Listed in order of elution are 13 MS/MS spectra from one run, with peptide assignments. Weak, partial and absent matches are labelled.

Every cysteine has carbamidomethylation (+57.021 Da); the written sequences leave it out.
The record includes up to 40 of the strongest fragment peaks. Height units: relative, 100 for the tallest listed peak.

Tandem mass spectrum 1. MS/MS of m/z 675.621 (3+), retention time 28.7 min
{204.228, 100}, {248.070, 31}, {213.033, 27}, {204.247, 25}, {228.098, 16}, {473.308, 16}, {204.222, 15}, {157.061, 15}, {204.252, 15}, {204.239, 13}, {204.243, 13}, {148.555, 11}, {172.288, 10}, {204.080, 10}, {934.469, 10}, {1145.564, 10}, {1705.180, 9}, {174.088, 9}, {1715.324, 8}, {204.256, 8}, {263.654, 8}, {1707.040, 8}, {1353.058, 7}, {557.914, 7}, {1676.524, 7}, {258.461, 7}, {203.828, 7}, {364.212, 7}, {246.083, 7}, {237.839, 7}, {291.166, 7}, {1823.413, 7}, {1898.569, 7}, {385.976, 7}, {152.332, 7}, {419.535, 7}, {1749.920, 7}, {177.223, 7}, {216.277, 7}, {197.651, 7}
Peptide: SCACGETNPNSCVDPTKK
Estimated probability: 0.60
Alternative assignments: -
Peak assignments:
{204.228, 100} <?>, {248.070, 31} <b2>, {213.033, 27} <?>, {204.247, 25} <?>, {228.098, 16} <?>, {473.308, 16} <y4>, {204.222, 15} <?>, {157.061, 15} <?>, {204.252, 15} <?>, {204.239, 13} <?>, {204.243, 13} <?>, {148.555, 11} <?>, {172.288, 10} <?>, {204.080, 10} <?>, {934.469, 10} <y8>, {1145.564, 10} <y10>, {1705.180, 9} <?>, {174.088, 9} <?>, {1715.324, 8} <?>, {204.256, 8} <?>, {263.654, 8} <?>, {1707.040, 8} <?>, {1353.058, 7} <?>, {557.914, 7} <?>, {1676.524, 7} <?>, {258.461, 7} <?>, {203.828, 7} <?>, {364.212, 7} <?>, {246.083, 7} <?>, {237.839, 7} <?>, {291.166, 7} <?>, {1823.413, 7} <?>, {1898.569, 7} <?>, {385.976, 7} <?>, {152.332, 7} <?>, {419.535, 7} <?>, {1749.920, 7} <?>, {177.223, 7} <?>, {216.277, 7} <?>, {197.651, 7} <?>

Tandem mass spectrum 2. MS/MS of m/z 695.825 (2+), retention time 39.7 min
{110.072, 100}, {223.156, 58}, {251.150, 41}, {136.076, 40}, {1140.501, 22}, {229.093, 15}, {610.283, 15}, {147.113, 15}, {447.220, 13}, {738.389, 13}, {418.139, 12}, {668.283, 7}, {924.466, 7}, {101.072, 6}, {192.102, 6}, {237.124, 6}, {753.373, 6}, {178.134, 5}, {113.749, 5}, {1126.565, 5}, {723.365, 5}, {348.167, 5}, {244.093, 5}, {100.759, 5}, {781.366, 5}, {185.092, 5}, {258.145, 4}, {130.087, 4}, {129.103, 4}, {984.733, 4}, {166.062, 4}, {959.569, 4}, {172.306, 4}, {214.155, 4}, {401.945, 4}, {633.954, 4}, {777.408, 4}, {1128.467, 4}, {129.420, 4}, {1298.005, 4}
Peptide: HIDCAAIYGNEK
Estimated probability: 0.90
Alternative assignments: -
Peak assignments:
{110.072, 100} <imm H>, {223.156, 58} <a2>, {251.150, 41} <b2>, {136.076, 40} <imm Y>, {1140.501, 22} <y10>, {229.093, 15} <?>, {610.283, 15} <y5>, {147.113, 15} <y1>, {447.220, 13} <y4>, {738.389, 13} <?>, {418.139, 12} <DCAA internal>, {668.283, 7} <b6>, {924.466, 7} <?>, {101.072, 6} <?>, {192.102, 6} <?>, {237.124, 6} <?>, {753.373, 6} <a7>, {178.134, 5} <?>, {113.749, 5} <?>, {1126.565, 5} <?>, {723.365, 5} <y6>, {348.167, 5} <b3-H2O>, {244.093, 5} <NE internal>, {100.759, 5} <?>, {781.366, 5} <b7>, {185.092, 5} <?>, {258.145, 4} <y2-H2O>, {130.087, 4} <y1-NH3>, {129.103, 4} <y1-H2O>, {984.733, 4} <?>, {166.062, 4} <?>, {959.569, 4} <?>, {172.306, 4} <?>, {214.155, 4} <?>, {401.945, 4} <?>, {633.954, 4} <?>, {777.408, 4} <?>, {1128.467, 4} <?>, {129.420, 4} <?>, {1298.005, 4} <?>

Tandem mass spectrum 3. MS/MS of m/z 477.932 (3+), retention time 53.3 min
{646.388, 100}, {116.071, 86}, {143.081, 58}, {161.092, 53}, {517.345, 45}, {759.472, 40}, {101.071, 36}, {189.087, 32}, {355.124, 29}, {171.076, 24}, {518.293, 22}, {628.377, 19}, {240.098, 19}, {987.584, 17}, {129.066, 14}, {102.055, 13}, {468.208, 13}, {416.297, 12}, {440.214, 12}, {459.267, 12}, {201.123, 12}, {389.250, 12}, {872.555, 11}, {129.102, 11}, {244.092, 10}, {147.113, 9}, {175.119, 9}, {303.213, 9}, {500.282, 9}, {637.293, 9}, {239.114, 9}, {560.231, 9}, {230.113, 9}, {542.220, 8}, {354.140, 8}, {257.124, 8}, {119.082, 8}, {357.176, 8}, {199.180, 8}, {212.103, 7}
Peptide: STQQDLIETIRK
Estimated probability: 0.99
Alternative assignments: -
Peak assignments:
{646.388, 100} <y5>, {116.071, 86} <?>, {143.081, 58} <?>, {161.092, 53} <a2>, {517.345, 45} <y4>, {759.472, 40} <y6>, {101.071, 36} <imm Q>, {189.087, 32} <b2>, {355.124, 29} <?>, {171.076, 24} <b2-H2O>, {518.293, 22} <?>, {628.377, 19} <y5-H2O>, {240.098, 19} <?>, {987.584, 17} <y8>, {129.066, 14} <?>, {102.055, 13} <imm E>, {468.208, 13} <?>, {416.297, 12} <y3>, {440.214, 12} <?>, {459.267, 12} <?>, {201.123, 12} <?>, {389.250, 12} <?>, {872.555, 11} <y7>, {129.102, 11} <y1-H2O>, {244.092, 10} <QD internal>, {147.113, 9} <y1>, {175.119, 9} <?>, {303.213, 9} <y2>, {500.282, 9} <ETIR internal>, {637.293, 9} <?>, {239.114, 9} <?>, {560.231, 9} <b5>, {230.113, 9} <TQ internal>, {542.220, 8} <b5-H2O>, {354.140, 8} <?>, {257.124, 8} <QQ internal>, {119.082, 8} <?>, {357.176, 8} <QDL internal>, {199.180, 8} <?>, {212.103, 7} <TQ-H2O internal>

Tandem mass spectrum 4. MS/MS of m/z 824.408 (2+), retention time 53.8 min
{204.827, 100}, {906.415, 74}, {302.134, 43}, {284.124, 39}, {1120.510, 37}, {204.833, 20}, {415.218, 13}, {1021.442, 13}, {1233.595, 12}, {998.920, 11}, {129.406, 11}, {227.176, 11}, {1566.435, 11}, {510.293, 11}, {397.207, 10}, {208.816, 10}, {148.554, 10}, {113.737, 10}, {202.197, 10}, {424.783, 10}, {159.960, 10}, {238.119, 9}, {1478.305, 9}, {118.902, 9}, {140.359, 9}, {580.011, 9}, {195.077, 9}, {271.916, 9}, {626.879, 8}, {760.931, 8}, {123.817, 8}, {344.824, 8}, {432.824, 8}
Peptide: ETALLVDPENSSSASK
Estimated probability: 0.90
Alternative assignments: -
Peak assignments:
{204.827, 100} <?>, {906.415, 74} <y9>, {302.134, 43} <b3>, {284.124, 39} <b3-H2O>, {1120.510, 37} <y11>, {204.833, 20} <?>, {415.218, 13} <b4>, {1021.442, 13} <y10>, {1233.595, 12} <y12>, {998.920, 11} <?>, {129.406, 11} <?>, {227.176, 11} <LL internal>, {1566.435, 11} <?>, {510.293, 11} <b5-H2O>, {397.207, 10} <b4-H2O>, {208.816, 10} <?>, {148.554, 10} <?>, {113.737, 10} <?>, {202.197, 10} <?>, {424.783, 10} <?>, {159.960, 10} <?>, {238.119, 9} <?>, {1478.305, 9} <?>, {118.902, 9} <?>, {140.359, 9} <?>, {580.011, 9} <?>, {195.077, 9} <?>, {271.916, 9} <?>, {626.879, 8} <?>, {760.931, 8} <?>, {123.817, 8} <?>, {344.824, 8} <?>, {432.824, 8} <?>

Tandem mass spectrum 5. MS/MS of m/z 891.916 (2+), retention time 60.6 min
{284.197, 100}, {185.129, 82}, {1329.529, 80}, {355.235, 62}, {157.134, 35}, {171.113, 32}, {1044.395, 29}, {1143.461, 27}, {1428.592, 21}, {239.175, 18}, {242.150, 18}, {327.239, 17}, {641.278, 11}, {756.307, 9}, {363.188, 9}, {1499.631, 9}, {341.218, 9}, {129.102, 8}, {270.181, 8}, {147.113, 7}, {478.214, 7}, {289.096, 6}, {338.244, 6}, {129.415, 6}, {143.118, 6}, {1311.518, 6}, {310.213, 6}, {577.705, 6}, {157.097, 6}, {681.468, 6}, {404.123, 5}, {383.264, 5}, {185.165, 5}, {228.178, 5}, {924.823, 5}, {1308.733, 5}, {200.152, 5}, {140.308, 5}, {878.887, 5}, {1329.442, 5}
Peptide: ALVAVGEVCQDYDTDK
Estimated probability: 0.99
Alternative assignments: -
Peak assignments:
{284.197, 100} <b3>, {185.129, 82} <b2>, {1329.529, 80} <y11>, {355.235, 62} <b4>, {157.134, 35} <a2>, {171.113, 32} <VA internal>, {1044.395, 29} <y8>, {1143.461, 27} <y9>, {1428.592, 21} <y12>, {239.175, 18} <?>, {242.150, 18} <?>, {327.239, 17} <a4>, {641.278, 11} <y5>, {756.307, 9} <y6>, {363.188, 9} <y3>, {1499.631, 9} <y13>, {341.218, 9} <?>, {129.102, 8} <y1-H2O>, {270.181, 8} <VAV internal>, {147.113, 7} <y1>, {478.214, 7} <y4>, {289.096, 6} <CQ internal>, {338.244, 6} <?>, {129.415, 6} <?>, {143.118, 6} <VA-CO internal>, {1311.518, 6} <y11-H2O>, {310.213, 6} <?>, {577.705, 6} <?>, {157.097, 6} <VG internal>, {681.468, 6} <?>, {404.123, 5} <CQD internal>, {383.264, 5} <LVAV internal>, {185.165, 5} <?>, {228.178, 5} <?>, {924.823, 5} <?>, {1308.733, 5} <?>, {200.152, 5} <?>, {140.308, 5} <?>, {878.887, 5} <?>, {1329.442, 5} <?>

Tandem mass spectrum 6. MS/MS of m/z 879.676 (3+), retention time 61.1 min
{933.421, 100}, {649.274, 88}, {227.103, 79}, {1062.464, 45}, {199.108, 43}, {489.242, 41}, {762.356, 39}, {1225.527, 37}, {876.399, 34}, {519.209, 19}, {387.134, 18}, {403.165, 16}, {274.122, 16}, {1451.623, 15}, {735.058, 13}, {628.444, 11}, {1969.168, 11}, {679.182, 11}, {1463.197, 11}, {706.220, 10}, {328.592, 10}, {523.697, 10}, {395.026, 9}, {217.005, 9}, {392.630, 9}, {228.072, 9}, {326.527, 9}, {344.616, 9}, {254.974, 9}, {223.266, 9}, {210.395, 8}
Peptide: LCECNDFSCPEYEGNLCGGAER
Estimated probability: 0.90
Alternative assignments: -
Peak assignments:
{933.421, 100} <y9>, {649.274, 88} <y6>, {227.103, 79} <PE internal>, {1062.464, 45} <y10>, {199.108, 43} <PE-CO internal>, {489.242, 41} <y5>, {762.356, 39} <y7>, {1225.527, 37} <y11>, {876.399, 34} <y8>, {519.209, 19} <PEYE internal>, {387.134, 18} <CPE internal>, {403.165, 16} <b3>, {274.122, 16} <b2>, {1451.623, 15} <y13>, {735.058, 13} <?>, {628.444, 11} <?>, {1969.168, 11} <?>, {679.182, 11} <?>, {1463.197, 11} <?>, {706.220, 10} <?>, {328.592, 10} <?>, {523.697, 10} <?>, {395.026, 9} <?>, {217.005, 9} <?>, {392.630, 9} <?>, {228.072, 9} <?>, {326.527, 9} <?>, {344.616, 9} <?>, {254.974, 9} <?>, {223.266, 9} <?>, {210.395, 8} <?>

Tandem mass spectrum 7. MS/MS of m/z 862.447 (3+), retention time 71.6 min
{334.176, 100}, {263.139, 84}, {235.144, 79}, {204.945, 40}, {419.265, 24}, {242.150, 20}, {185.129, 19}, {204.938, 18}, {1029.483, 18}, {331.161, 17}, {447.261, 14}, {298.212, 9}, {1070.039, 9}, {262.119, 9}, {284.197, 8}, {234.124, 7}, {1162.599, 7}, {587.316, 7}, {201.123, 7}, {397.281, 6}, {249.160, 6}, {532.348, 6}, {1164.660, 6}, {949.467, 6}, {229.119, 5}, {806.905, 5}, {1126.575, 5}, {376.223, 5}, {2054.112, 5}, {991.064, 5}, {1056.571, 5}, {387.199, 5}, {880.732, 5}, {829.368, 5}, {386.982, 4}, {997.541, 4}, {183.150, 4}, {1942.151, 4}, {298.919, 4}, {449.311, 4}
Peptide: YVALLQANTPESLRPSEESLPDR
Estimated probability: 0.90
Alternative assignments: -
Peak assignments:
{334.176, 100} <b3>, {263.139, 84} <b2>, {235.144, 79} <a2>, {204.945, 40} <?>, {419.265, 24} <a4>, {242.150, 20} <LQ internal>, {185.129, 19} <AL internal>, {204.938, 18} <?>, {1029.483, 18} <y9>, {331.161, 17} <?>, {447.261, 14} <b4>, {298.212, 9} <ALL internal>, {1070.039, 9} <y19^2>, {262.119, 9} <?>, {284.197, 8} <VAL internal>, {234.124, 7} <?>, {1162.599, 7} <?>, {587.316, 7} <y5>, {201.123, 7} <SL internal>, {397.281, 6} <VALL internal>, {249.160, 6} <?>, {532.348, 6} <?>, {1164.660, 6} <?>, {949.467, 6} <y17^2>, {229.119, 5} <?>, {806.905, 5} <?>, {1126.575, 5} <y20^2>, {376.223, 5} <?>, {2054.112, 5} <?>, {991.064, 5} <?>, {1056.571, 5} <?>, {387.199, 5} <y3>, {880.732, 5} <?>, {829.368, 5} <?>, {386.982, 4} <?>, {997.541, 4} <?>, {183.150, 4} <?>, {1942.151, 4} <?>, {298.919, 4} <?>, {449.311, 4} <?>

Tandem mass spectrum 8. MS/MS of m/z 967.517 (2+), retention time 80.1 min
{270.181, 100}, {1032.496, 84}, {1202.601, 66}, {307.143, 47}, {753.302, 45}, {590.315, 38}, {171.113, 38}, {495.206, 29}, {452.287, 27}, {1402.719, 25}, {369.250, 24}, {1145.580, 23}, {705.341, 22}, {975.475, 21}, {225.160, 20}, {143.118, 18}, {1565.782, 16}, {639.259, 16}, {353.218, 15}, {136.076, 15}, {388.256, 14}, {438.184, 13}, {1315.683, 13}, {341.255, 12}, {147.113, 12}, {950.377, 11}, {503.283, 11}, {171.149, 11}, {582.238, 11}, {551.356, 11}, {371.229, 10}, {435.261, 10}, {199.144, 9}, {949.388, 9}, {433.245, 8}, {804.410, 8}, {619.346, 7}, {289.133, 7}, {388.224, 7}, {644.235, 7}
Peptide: GIVVYSLGIGGNVDSDQLK
Estimated probability: 0.99
Alternative assignments: -
Peak assignments:
{270.181, 100} <b3>, {1032.496, 84} <y10>, {1202.601, 66} <y12>, {307.143, 47} <?>, {753.302, 45} <?>, {590.315, 38} <y5>, {171.113, 38} <b2>, {495.206, 29} <?>, {452.287, 27} <?>, {1402.719, 25} <y14>, {369.250, 24} <b4>, {1145.580, 23} <y11>, {705.341, 22} <y6>, {975.475, 21} <y9>, {225.160, 20} <?>, {143.118, 18} <a2>, {1565.782, 16} <y15>, {639.259, 16} <?>, {353.218, 15} <?>, {136.076, 15} <imm Y>, {388.256, 14} <y3>, {438.184, 13} <?>, {1315.683, 13} <y13>, {341.255, 12} <a4>, {147.113, 12} <y1>, {950.377, 11} <?>, {503.283, 11} <y4>, {171.149, 11} <VV-CO internal>, {582.238, 11} <?>, {551.356, 11} <?>, {371.229, 10} <y3-NH3>, {435.261, 10} <?>, {199.144, 9} <VV internal>, {949.388, 9} <?>, {433.245, 8} <?>, {804.410, 8} <y7>, {619.346, 7} <b6>, {289.133, 7} <?>, {388.224, 7} <?>, {644.235, 7} <?>

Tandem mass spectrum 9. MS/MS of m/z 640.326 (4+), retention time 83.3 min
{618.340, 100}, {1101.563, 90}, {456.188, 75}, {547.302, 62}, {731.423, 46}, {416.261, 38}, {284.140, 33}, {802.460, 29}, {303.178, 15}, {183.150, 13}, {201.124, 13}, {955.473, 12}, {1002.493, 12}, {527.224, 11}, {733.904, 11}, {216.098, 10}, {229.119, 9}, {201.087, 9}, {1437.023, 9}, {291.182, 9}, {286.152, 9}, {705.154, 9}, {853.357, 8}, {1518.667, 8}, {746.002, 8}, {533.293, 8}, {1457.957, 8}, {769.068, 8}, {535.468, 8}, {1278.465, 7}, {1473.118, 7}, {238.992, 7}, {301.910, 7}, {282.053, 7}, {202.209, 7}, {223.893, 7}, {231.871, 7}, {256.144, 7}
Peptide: IGVCHGHQIVPWGDAEALAMLQR
Estimated probability: 0.90
Alternative assignments: -
Peak assignments:
{618.340, 100} <y5>, {1101.563, 90} <b10>, {456.188, 75} <PWGD internal>, {547.302, 62} <y4>, {731.423, 46} <y6>, {416.261, 38} <y3>, {284.140, 33} <b5^2>, {802.460, 29} <y7>, {303.178, 15} <y2>, {183.150, 13} <?>, {201.124, 13} <?>, {955.473, 12} <?>, {1002.493, 12} <b9>, {527.224, 11} <PWGDA internal>, {733.904, 11} <?>, {216.098, 10} <?>, {229.119, 9} <?>, {201.087, 9} <AE internal>, {1437.023, 9} <?>, {291.182, 9} <?>, {286.152, 9} <y2-NH3>, {705.154, 9} <?>, {853.357, 8} <?>, {1518.667, 8} <?>, {746.002, 8} <?>, {533.293, 8} <?>, {1457.957, 8} <?>, {769.068, 8} <?>, {535.468, 8} <?>, {1278.465, 7} <?>, {1473.118, 7} <?>, {238.992, 7} <?>, {301.910, 7} <?>, {282.053, 7} <?>, {202.209, 7} <?>, {223.893, 7} <?>, {231.871, 7} <?>, {256.144, 7} <?>

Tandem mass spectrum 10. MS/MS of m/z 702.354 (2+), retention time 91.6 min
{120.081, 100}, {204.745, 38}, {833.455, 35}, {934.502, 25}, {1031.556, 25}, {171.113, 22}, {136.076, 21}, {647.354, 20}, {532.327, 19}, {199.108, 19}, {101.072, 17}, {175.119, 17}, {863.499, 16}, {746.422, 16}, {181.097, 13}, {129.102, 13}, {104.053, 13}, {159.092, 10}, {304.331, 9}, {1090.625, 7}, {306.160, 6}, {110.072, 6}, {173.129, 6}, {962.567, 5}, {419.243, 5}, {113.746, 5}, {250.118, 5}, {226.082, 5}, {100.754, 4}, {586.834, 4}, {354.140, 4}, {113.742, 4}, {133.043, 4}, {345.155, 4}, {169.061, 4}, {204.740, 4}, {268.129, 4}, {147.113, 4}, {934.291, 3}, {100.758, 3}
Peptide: [Gln->pyro-Glu]-QNFPTSVDLIMR
Estimated probability: 0.99
Alternative assignments: -
Peak assignments:
{120.081, 100} <imm F>, {204.745, 38} <?>, {833.455, 35} <y7>, {934.502, 25} <y8>, {1031.556, 25} <y9>, {171.113, 22} <PT-CO internal>, {136.076, 21} <?>, {647.354, 20} <y5>, {532.327, 19} <y4>, {199.108, 19} <PT internal>, {101.072, 17} <imm Q>, {175.119, 17} <y1>, {863.499, 16} <?>, {746.422, 16} <y6>, {181.097, 13} <PT-H2O internal>, {129.102, 13} <?>, {104.053, 13} <imm M>, {159.092, 10} <?>, {304.331, 9} <?>, {1090.625, 7} <?>, {306.160, 6} <y2>, {110.072, 6} <?>, {173.129, 6} <?>, {962.567, 5} <?>, {419.243, 5} <y3>, {113.746, 5} <?>, {250.118, 5} <?>, {226.082, 5} <b2>, {100.754, 4} <?>, {586.834, 4} <?>, {354.140, 4} <?>, {113.742, 4} <?>, {133.043, 4} <?>, {345.155, 4} <a3>, {169.061, 4} <?>, {204.740, 4} <?>, {268.129, 4} <?>, {147.113, 4} <?>, {934.291, 3} <?>, {100.758, 3} <?>

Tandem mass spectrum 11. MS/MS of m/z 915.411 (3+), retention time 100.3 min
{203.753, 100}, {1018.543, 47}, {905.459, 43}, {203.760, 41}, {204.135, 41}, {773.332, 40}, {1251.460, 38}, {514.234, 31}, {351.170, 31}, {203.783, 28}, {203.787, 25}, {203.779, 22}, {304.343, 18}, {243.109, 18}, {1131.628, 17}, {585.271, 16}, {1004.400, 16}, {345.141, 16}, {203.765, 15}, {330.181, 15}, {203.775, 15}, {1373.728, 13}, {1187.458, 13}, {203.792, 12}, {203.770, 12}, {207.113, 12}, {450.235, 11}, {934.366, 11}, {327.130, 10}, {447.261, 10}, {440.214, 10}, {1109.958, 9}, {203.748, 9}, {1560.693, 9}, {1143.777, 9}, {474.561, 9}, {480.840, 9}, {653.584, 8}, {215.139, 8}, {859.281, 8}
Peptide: LSFVDFATGSLGQGLSCACGMAYM[Oxidation]GK
Estimated probability: 0.90
Alternative assignments: -
Peak assignments:
{203.753, 100} <?>, {1018.543, 47} <?>, {905.459, 43} <?>, {203.760, 41} <?>, {204.135, 41} <y2>, {773.332, 40} <y7>, {1251.460, 38} <y11>, {514.234, 31} <y4>, {351.170, 31} <y3>, {203.783, 28} <?>, {203.787, 25} <?>, {203.779, 22} <?>, {304.343, 18} <?>, {243.109, 18} <GQG internal>, {1131.628, 17} <?>, {585.271, 16} <y5>, {1004.400, 16} <y9>, {345.141, 16} <?>, {203.765, 15} <?>, {330.181, 15} <b3-H2O>, {203.775, 15} <?>, {1373.728, 13} <?>, {1187.458, 13} <y11-CH4SO>, {203.792, 12} <?>, {203.770, 12} <?>, {207.113, 12} <?>, {450.235, 11} <y4-CH4SO>, {934.366, 11} <?>, {327.130, 10} <?>, {447.261, 10} <b4>, {440.214, 10} <?>, {1109.958, 9} <?>, {203.748, 9} <?>, {1560.693, 9} <?>, {1143.777, 9} <?>, {474.561, 9} <?>, {480.840, 9} <?>, {653.584, 8} <?>, {215.139, 8} <?>, {859.281, 8} <?>

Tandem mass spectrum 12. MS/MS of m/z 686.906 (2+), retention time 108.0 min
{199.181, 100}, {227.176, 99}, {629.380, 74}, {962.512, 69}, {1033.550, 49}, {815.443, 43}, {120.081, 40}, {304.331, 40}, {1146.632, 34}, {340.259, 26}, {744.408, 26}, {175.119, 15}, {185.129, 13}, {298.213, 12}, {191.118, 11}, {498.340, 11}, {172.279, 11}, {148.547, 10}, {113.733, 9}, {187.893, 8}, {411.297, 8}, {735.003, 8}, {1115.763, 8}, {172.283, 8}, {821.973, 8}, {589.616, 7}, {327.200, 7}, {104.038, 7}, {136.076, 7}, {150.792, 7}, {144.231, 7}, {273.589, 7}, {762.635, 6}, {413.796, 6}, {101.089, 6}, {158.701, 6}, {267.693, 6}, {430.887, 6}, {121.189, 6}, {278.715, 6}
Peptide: LLLAFADMPLLR
Estimated probability: 0.99
Alternative assignments: -
Peak assignments:
{199.181, 100} <a2>, {227.176, 99} <b2>, {629.380, 74} <y5>, {962.512, 69} <y8>, {1033.550, 49} <y9>, {815.443, 43} <y7>, {120.081, 40} <imm F>, {304.331, 40} <?>, {1146.632, 34} <y10>, {340.259, 26} <b3>, {744.408, 26} <y6>, {175.119, 15} <y1>, {185.129, 13} <LA internal>, {298.213, 12} <LLA internal>, {191.118, 11} <?>, {498.340, 11} <y4>, {172.279, 11} <?>, {148.547, 10} <?>, {113.733, 9} <?>, {187.893, 8} <?>, {411.297, 8} <b4>, {735.003, 8} <?>, {1115.763, 8} <?>, {172.283, 8} <?>, {821.973, 8} <?>, {589.616, 7} <?>, {327.200, 7} <?>, {104.038, 7} <?>, {136.076, 7} <?>, {150.792, 7} <?>, {144.231, 7} <?>, {273.589, 7} <?>, {762.635, 6} <?>, {413.796, 6} <?>, {101.089, 6} <?>, {158.701, 6} <?>, {267.693, 6} <?>, {430.887, 6} <?>, {121.189, 6} <?>, {278.715, 6} <?>

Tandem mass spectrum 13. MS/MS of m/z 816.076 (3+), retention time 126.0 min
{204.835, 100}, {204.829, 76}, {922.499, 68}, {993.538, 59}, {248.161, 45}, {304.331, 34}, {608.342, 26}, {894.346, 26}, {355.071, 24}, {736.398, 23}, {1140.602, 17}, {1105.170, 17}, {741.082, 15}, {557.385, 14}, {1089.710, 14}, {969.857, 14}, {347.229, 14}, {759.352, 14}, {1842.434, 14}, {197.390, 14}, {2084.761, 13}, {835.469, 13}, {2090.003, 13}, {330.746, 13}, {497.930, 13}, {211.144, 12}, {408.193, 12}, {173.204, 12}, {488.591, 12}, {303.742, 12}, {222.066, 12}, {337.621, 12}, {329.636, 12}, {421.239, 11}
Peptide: EMWNTYSPIALFASVQNFVTK
Estimated probability: 0.90
Alternative assignments: -
Peak assignments:
{204.835, 100} <?>, {204.829, 76} <?>, {922.499, 68} <y8>, {993.538, 59} <y9>, {248.161, 45} <y2>, {304.331, 34} <?>, {608.342, 26} <y5>, {894.346, 26} <b7-H2O>, {355.071, 24} <?>, {736.398, 23} <y6>, {1140.602, 17} <y10>, {1105.170, 17} <?>, {741.082, 15} <?>, {557.385, 14} <?>, {1089.710, 14} <?>, {969.857, 14} <?>, {347.229, 14} <y3>, {759.352, 14} <?>, {1842.434, 14} <?>, {197.390, 14} <?>, {2084.761, 13} <?>, {835.469, 13} <y7>, {2090.003, 13} <?>, {330.746, 13} <?>, {497.930, 13} <?>, {211.144, 12} <?>, {408.193, 12} <?>, {173.204, 12} <?>, {488.591, 12} <?>, {303.742, 12} <?>, {222.066, 12} <?>, {337.621, 12} <?>, {329.636, 12} <?>, {421.239, 11} <?>

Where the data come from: Protein digestion was performed with trypsin. The peptides were measured on Q Exactive.